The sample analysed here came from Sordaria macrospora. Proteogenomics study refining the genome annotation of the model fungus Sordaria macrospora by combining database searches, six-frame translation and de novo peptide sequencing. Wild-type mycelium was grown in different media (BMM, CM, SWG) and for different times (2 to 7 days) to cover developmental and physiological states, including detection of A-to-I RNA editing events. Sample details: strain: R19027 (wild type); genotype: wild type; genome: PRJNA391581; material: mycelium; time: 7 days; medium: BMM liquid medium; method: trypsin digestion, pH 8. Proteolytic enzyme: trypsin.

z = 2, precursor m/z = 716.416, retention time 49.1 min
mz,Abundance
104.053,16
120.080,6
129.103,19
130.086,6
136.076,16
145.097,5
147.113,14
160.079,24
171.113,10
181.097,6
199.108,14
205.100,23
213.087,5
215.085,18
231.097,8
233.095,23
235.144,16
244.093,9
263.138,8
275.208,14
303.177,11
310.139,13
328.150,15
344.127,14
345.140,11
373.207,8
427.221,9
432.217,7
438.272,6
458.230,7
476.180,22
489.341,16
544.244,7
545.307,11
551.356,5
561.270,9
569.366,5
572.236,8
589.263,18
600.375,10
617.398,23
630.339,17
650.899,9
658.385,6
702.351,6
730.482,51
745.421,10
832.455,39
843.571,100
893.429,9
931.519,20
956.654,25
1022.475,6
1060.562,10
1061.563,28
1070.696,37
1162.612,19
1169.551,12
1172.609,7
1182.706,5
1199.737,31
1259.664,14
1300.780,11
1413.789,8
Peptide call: MTENILLQTLKK (confidence 0.99)
Formula: C63H114N16O19S
Matched intensity: 57%
Cleavages seen: 10 of 11
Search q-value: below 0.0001
From protein: GrpE protein homolog (SMACR_06214, A0A8S8ZRF6)
Residues: 168-179
Protein's organism: Sordaria macrospora
Measured neutral mass: 1430.817 Da
Marked peaks: 147.113 (y1); 275.208 (y2); 489.341 (y4); 617.398 (y5); 730.482 (y6); 843.571 (y7); 956.654 (y8); 1070.696 (y9); 1199.737 (y10); 600.375 (y10^2); 1300.780 (y11); 650.899 (y11^2); 233.095 (b2); 476.180 (b4); 589.263 (b5); 702.351 (b6); 129.103 (y1-18); 130.086 (y1-17); 1182.706 (y10-17); 215.085 (b2-18); 344.127 (b3-18); 572.236 (b5-17); 205.100 (a2); 561.270 (a5); 213.087 (internal TE-18); 231.097 (internal TE); 244.093 (internal EN); 345.140 (internal TEN); 104.053 (M immonium)
Another precursor seems to contribute: ATPTEVSSILEQR/2 at m/z 715.88, with 303.177 (y2); 432.217 (y3); 545.307 (y4); 658.385 (y5); 745.421 (y6); 832.455 (y7); 931.519 (y8); 1060.562 (y9)